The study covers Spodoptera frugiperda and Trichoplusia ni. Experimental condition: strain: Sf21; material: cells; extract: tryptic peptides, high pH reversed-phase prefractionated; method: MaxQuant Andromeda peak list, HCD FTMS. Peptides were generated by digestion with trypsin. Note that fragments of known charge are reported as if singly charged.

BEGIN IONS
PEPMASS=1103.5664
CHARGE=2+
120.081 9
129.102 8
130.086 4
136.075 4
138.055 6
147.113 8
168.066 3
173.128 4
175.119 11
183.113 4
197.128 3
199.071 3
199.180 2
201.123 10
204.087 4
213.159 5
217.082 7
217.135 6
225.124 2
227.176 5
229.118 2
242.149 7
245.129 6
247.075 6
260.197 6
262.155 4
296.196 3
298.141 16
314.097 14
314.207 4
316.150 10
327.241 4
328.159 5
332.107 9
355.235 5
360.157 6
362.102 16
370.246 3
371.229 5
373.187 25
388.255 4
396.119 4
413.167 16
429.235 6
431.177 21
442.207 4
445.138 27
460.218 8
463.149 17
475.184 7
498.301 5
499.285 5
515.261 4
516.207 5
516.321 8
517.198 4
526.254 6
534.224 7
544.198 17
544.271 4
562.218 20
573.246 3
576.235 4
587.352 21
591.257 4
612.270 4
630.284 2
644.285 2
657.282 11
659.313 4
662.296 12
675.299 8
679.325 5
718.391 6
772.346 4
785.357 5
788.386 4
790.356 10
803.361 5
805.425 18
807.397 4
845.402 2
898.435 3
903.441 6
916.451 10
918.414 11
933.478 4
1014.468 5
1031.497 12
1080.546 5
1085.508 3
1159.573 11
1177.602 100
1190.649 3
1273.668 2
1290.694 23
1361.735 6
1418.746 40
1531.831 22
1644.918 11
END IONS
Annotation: immonium F at 120.081, y1-H2O at 129.102, y1-NH3 at 130.086, y1 at 147.113, int. TV-CO at 173.128, int. TV-H2O at 183.113, int. DT-H2O at 199.071, int. IL-CO at 199.180, int. TV at 201.123, int. VI at 213.159, int. DT at 217.082, int. PF-CO at 217.135, int. IL at 227.176, int. QL at 242.149, int. PF at 245.129, b2 at 247.075, y2 at 260.197, int. TVI-H2O at 296.196, int. DTV-H2O at 298.141, int. DDT-H2O at 314.097, int. TVI at 314.207, int. DTV at 316.150, int. AQQ at 328.159, int. DDT at 332.107, int. ILGA at 355.235, b3 at 362.102, y3-H2O at 370.246, y3-NH3 at 371.229, int. PFQ at 373.187, y3 at 388.255, int. DTVI at 429.235, int. DDTV at 431.177, b4-H2O at 445.138, int. PFQS at 460.218, b4 at 463.149, y4-H2O at 498.301, y4-NH3 at 499.285, a5 at 534.224, b5 at 562.218, y5 at 587.352, int. PFQSM at 591.257, int. PFQSMA at 662.296, b6 at 675.299, y6 at 718.391, b7 at 788.386, y7 at 805.425, b8 at 845.402, b9-H2O at 898.435, b9 at 916.451, y8 at 933.478, y9 at 1080.546, y10 at 1177.602, y11 at 1290.694, y12 at 1361.735, y13 at 1418.746, y14 at 1531.831, y15 at 1644.918
Top hit: MDDTVILGALPFQSMAQQLK 99%
Cleavages seen: 17 of 19
Protein match: Phosphatidylglycerophosphatase and protein-tyrosine phosphatase 1 (LOC126910963, A0A9R0EVY9)
Residues: 33-52
Organism: Spodoptera frugiperda
Residues the ladder does not order: M1-D2, A16-Q17